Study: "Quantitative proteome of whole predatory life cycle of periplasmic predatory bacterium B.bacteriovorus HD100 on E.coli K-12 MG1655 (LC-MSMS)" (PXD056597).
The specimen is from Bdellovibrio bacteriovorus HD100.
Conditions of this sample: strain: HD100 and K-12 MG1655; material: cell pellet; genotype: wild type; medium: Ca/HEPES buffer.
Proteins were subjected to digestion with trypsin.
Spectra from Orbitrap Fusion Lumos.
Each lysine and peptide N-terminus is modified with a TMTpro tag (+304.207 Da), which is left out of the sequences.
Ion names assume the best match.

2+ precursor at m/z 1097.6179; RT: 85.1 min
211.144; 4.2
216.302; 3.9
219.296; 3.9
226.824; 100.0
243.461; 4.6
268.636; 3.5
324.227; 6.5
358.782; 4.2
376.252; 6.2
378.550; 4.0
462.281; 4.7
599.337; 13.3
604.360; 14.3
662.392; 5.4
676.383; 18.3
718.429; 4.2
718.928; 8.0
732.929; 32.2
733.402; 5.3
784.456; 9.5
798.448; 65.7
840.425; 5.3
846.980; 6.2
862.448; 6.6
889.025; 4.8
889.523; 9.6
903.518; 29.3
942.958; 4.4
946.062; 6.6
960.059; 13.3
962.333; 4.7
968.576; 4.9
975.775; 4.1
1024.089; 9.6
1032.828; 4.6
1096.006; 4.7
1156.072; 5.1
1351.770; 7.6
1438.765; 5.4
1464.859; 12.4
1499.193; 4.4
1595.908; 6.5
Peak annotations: 211.14 [int PL], 324.23 [int PLL], 376.25 [b1], 599.34 [y5], 604.36 [b3], 676.38 [b7 2+], 732.93 [b8 2+], 733.40 [b4], 798.45 [b9 2+], 846.98 [b10 2+], 862.45 [b5], 903.52 [b11 2+], 960.06 [b12 2+], 1024.09 [b13 2+], 1351.77 [b7], 1464.86 [b8], 1595.91 [b9]
Interpretation: ALDEEGKLMPLLQE
Match probability: 99%
Formula: C85[13C]14H166N18[15N]4O30S
Calculated mass: 2193.2212 Da
Mass error: +0.0 ppm
Bond coverage: 11 of 13
Protein match: Glutaredoxin (grxC, Q6MNE8)
Residues: 85-98
Protein's organism: Bdellovibrio bacteriovorus
Observed mass: 2193.221 Da
Order taken from the database: L2-D3, G6-K7